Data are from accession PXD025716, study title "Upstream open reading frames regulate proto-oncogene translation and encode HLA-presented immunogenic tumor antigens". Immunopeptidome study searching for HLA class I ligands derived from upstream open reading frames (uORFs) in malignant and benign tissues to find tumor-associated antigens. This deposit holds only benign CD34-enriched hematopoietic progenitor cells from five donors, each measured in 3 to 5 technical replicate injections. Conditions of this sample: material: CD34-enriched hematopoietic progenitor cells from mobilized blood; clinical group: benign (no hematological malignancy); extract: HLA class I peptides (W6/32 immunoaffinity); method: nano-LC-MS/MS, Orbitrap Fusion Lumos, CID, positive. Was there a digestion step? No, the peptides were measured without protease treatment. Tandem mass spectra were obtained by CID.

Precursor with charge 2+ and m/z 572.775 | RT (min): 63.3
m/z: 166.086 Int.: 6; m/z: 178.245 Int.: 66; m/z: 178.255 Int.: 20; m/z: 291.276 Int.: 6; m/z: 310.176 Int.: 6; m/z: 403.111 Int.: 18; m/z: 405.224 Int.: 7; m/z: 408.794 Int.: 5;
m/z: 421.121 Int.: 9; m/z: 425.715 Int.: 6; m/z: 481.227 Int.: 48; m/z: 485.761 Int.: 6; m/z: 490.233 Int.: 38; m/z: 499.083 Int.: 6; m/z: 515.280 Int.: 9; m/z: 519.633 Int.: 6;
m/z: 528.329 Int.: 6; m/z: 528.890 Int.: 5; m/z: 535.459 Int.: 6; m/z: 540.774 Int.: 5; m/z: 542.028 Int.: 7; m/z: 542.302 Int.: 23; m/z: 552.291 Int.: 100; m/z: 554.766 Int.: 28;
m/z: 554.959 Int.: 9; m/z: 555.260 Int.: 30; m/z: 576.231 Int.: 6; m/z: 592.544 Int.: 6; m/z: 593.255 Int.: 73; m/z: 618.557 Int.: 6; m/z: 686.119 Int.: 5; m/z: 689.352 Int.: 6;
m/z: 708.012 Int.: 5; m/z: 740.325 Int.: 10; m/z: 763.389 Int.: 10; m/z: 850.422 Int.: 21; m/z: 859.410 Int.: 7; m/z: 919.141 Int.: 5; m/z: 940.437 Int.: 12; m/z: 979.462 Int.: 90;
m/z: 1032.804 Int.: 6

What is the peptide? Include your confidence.
RTFFPNSEF
Certainty: high

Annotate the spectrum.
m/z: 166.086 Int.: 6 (y1); m/z: 178.245 Int.: 66 (?); m/z: 178.255 Int.: 20 (?); m/z: 291.276 Int.: 6 (?); m/z: 310.176 Int.: 6 (?); m/z: 403.111 Int.: 18 (?); m/z: 405.224 Int.: 7 (b3); m/z: 408.794 Int.: 5 (?);
m/z: 421.121 Int.: 9 (?); m/z: 425.715 Int.: 6 (b7^2); m/z: 481.227 Int.: 48 (b8-H2O^2); m/z: 485.761 Int.: 6 (?); m/z: 490.233 Int.: 38 (b8^2); m/z: 499.083 Int.: 6 (?); m/z: 515.280 Int.: 9 (?); m/z: 519.633 Int.: 6 (?);
m/z: 528.329 Int.: 6 (?); m/z: 528.890 Int.: 5 (?); m/z: 535.459 Int.: 6 (?); m/z: 540.774 Int.: 5 (?); m/z: 542.028 Int.: 7 (?); m/z: 542.302 Int.: 23 (?); m/z: 552.291 Int.: 100 (b4); m/z: 554.766 Int.: 28 (?);
m/z: 554.959 Int.: 9 (?); m/z: 555.260 Int.: 30 (?); m/z: 576.231 Int.: 6 (y5-NH3); m/z: 592.544 Int.: 6 (?); m/z: 593.255 Int.: 73 (y5); m/z: 618.557 Int.: 6 (?); m/z: 686.119 Int.: 5 (?); m/z: 689.352 Int.: 6 (?);
m/z: 708.012 Int.: 5 (?); m/z: 740.325 Int.: 10 (y6); m/z: 763.389 Int.: 10 (b6); m/z: 850.422 Int.: 21 (b7); m/z: 859.410 Int.: 7 (?); m/z: 919.141 Int.: 5 (?); m/z: 940.437 Int.: 12 (?); m/z: 979.462 Int.: 90 (b8);
m/z: 1032.804 Int.: 6 (?)